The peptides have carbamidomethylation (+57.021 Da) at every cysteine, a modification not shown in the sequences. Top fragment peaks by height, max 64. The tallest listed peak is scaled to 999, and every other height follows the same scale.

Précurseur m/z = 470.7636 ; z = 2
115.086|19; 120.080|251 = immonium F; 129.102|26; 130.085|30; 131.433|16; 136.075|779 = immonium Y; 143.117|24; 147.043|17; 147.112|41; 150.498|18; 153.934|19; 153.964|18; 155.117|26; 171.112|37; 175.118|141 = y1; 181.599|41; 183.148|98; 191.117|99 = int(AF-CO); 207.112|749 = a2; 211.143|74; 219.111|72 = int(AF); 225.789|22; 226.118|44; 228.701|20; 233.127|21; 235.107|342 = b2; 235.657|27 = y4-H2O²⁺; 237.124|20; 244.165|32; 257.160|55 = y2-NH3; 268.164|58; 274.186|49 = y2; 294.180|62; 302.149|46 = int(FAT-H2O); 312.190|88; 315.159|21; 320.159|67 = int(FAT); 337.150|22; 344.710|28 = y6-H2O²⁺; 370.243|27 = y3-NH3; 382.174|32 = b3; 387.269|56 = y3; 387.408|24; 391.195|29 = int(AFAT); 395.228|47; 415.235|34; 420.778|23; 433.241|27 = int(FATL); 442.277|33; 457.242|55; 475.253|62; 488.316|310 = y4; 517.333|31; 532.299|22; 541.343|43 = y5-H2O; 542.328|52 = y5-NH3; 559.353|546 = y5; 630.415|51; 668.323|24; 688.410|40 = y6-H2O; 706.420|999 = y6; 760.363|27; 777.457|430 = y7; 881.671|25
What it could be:
1. YAFATLVR (confidence 99%)
Formula: C45H69N11O11
Monoisotopic mass: 939.5178 Da
Mass error: -5.5 ppm
Observed mass: 939.513 Da
Order not shown by the fragments: none

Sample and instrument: Peptides were generated by digestion with trypsin. Peptides were fragmented with HCD and the spectra were recorded on Orbitrap Fusion Lumos.